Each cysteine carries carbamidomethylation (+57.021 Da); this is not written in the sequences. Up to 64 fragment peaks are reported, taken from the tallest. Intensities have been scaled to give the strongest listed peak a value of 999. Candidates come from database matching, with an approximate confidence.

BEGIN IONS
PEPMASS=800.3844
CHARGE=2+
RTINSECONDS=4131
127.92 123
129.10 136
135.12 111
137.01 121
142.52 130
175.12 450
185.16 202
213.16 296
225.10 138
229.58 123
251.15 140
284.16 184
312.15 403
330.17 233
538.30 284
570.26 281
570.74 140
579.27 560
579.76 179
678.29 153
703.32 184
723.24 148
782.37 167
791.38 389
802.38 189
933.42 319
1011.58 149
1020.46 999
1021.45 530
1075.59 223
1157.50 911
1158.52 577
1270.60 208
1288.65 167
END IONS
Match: ESIIHSMVEFHDR
ID confidence: confident
Modified residues: none; Elemental formula: C69H106N20O22S; Monoisotopic mass: 1598.7511 Da; Mass error: +1.9 ppm; Bond coverage: 7 of 12; Protein: 1-deoxy-D-xylulose 5-phosphate reductoisomerase (dxr, A0ABM5LWK5); Residues: 241-253; Organism: Bacillus atrophaeus; Stretches of unproven order: E1-I3, E9-D12
Annotated peaks: y1 175.12 | int. HS 225.10 | int. IH 251.15 | b3-H2O 312.15 | b3 330.17 | y9-H2O++ 570.26 | y9-NH3++ 570.74 | y9++ 579.27 | y5 703.32 | prec-H2O++ 791.38 | y6 802.38 | y7 933.42 | y8 1020.46 | y9 1157.50 | y10 1270.60

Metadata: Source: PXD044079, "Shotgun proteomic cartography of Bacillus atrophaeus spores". Species: Bacillus atrophaeus ATCC 9372. Conditions of this sample: strain: ATCC 9372; material: spores; extract: SDS-PAGE single band, trypsin digest. Protease used: trypsin. Instrument: Q Exactive HF.